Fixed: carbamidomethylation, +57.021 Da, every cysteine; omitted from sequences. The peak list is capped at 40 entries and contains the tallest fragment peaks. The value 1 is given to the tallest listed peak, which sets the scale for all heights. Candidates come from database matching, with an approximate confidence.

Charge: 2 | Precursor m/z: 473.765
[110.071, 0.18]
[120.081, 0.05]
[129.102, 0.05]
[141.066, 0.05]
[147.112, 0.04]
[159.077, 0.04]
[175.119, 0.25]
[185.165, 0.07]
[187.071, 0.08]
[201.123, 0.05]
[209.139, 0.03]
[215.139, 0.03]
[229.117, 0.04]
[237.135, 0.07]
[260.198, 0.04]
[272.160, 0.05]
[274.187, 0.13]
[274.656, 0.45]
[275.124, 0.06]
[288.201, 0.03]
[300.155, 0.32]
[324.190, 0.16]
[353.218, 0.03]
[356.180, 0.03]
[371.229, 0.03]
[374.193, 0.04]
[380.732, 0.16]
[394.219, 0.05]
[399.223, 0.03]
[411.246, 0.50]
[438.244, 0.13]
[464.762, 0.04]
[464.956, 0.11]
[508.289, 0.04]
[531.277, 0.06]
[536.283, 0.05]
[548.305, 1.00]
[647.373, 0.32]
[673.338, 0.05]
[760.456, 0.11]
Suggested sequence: ADLVHHVR
Match confidence: high, 99%
Lower-ranked matches: none
Elemental formula: C41H67N15O11
Intensity explained: 89%
Cleavages seen: 7 of 7
Protein: Transformation/transcription domain-associated protein (TRRAP, Q9Y4A5)
Location: 380-387
Neutral mass: 945.515 Da
Assigned peaks:
[110.071, 0.18] (imm H)
[120.081, 0.05] (none)
[129.102, 0.05] (none)
[141.066, 0.05] (none)
[147.112, 0.04] (none)
[159.077, 0.04] (a2)
[175.119, 0.25] (y1)
[185.165, 0.07] (none)
[187.071, 0.08] (b2)
[201.123, 0.05] (internal DL-28)
[209.139, 0.03] (internal VH-28)
[215.139, 0.03] (none)
[229.117, 0.04] (internal DL)
[237.135, 0.07] (internal VH)
[260.198, 0.04] (none)
[272.160, 0.05] (a3)
[274.187, 0.13] (y2)
[274.656, 0.45] (y4^2)
[275.124, 0.06] (internal HH)
[288.201, 0.03] (none)
[300.155, 0.32] (b3)
[324.190, 0.16] (y5^2)
[353.218, 0.03] (none)
[356.180, 0.03] (none)
[371.229, 0.03] (a4)
[374.193, 0.04] (internal VHH)
[380.732, 0.16] (y6^2)
[394.219, 0.05] (y3-17)
[399.223, 0.03] (b4)
[411.246, 0.50] (y3)
[438.244, 0.13] (y7^2)
[464.762, 0.04] (prec-18^2)
[464.956, 0.11] (none)
[508.289, 0.04] (a5)
[531.277, 0.06] (y4-17)
[536.283, 0.05] (b5)
[548.305, 1.00] (y4)
[647.373, 0.32] (y5)
[673.338, 0.05] (b6)
[760.456, 0.11] (y6)

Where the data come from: Sampled organism(s): Homo sapiens. Note that fragmentation was by HCD.